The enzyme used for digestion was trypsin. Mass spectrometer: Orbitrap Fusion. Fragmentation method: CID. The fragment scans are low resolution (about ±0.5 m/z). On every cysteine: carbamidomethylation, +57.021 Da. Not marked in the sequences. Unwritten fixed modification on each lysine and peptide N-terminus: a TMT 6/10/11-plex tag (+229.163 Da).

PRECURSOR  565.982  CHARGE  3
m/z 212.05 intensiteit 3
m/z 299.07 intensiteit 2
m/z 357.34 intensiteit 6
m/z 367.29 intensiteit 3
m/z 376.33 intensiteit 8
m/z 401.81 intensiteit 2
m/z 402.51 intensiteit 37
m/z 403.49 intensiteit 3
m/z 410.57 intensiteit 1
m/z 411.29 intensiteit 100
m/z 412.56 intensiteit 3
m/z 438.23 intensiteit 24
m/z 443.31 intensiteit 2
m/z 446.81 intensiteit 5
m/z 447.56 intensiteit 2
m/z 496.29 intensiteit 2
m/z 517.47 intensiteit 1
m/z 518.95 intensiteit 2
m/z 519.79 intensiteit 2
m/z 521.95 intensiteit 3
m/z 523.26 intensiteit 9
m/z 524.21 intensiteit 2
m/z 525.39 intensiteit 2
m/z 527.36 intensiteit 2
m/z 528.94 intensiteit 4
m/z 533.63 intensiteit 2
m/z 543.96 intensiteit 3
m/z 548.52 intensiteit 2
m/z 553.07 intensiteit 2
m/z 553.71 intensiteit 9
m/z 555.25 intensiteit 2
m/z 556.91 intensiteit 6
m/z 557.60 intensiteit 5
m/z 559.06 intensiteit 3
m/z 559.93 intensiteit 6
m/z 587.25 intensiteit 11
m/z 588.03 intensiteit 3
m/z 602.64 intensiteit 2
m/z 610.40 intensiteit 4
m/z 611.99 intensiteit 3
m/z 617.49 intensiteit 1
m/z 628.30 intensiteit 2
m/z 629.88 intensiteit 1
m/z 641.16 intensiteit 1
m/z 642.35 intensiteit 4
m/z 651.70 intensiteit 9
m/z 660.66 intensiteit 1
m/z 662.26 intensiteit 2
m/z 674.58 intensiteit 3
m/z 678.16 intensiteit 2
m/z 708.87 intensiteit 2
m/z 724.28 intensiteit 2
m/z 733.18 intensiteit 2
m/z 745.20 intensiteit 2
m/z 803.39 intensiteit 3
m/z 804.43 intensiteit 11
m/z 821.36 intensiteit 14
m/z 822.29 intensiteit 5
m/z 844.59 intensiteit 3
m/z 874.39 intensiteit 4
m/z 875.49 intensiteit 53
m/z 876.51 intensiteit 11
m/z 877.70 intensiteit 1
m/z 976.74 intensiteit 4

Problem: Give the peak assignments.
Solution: 376.33 = y1; 523.26 = y2; 610.40 = y3; 821.36 = y5; 411.29 = y5²⁺; 446.81 = y6²⁺; 804.43 = b5; 875.49 = b6; 543.96 = b8²⁺; 587.25 = b9²⁺; 651.70 = b10-H2O²⁺; 402.51 = b5²⁺ or y5-H2O²⁺; 553.71 = y8-NH3²⁺ or y8-H2O²⁺; 524.21 = y2 13C; 822.29 = y5 13C; 876.51 = b6 13C

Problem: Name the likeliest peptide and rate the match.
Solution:
- VLMCAAPNSFK (prob. 99%)